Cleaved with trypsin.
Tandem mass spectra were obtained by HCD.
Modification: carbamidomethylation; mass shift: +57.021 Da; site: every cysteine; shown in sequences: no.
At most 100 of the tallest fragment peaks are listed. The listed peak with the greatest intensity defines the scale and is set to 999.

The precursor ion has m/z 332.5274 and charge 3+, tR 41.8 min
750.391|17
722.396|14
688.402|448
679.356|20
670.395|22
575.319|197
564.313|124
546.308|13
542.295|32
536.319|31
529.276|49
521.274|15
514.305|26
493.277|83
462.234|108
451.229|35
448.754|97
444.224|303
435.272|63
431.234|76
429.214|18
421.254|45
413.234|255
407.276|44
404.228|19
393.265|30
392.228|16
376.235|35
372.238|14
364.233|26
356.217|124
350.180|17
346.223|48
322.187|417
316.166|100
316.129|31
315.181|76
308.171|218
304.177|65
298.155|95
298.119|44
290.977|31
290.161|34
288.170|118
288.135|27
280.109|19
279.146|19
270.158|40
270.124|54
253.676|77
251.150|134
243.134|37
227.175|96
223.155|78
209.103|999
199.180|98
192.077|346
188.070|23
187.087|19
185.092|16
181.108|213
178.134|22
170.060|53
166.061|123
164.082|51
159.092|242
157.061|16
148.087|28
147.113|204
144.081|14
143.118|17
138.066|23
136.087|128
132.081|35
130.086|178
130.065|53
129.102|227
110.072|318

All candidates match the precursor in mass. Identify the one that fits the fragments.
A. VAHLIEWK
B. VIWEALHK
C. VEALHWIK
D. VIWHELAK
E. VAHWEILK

A
Matching b and y ions: 8 for A, 2 for B, 3 for C, 2 for D and 5 for E.

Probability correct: 99%
Interpreted peaks: 110.072 (H immonium), 129.102 (y1-18), 130.086 (y1-17), 143.118 (a2), 147.113 (y1), 159.092 (W immonium), 290.161 (b3-18), 308.171 (b3), 315.181 (y2-18), 316.166 (y2-17), 322.187 (internal-AHL), 356.217 (internal-LIE), 364.233 (internal-HLI), 404.228 (y6-18(2+)), 413.234 (y6(2+)), 421.254 (b4), 429.214 (internal-IEW), 435.272 (internal-AHLI), 444.224 (y3-18), 448.754 (y7(2+)), 462.234 (y3), 493.277 (internal-HLIE), 542.295 (internal-LIEW), 575.319 (y4), 670.395 (y5-18), 688.402 (y5)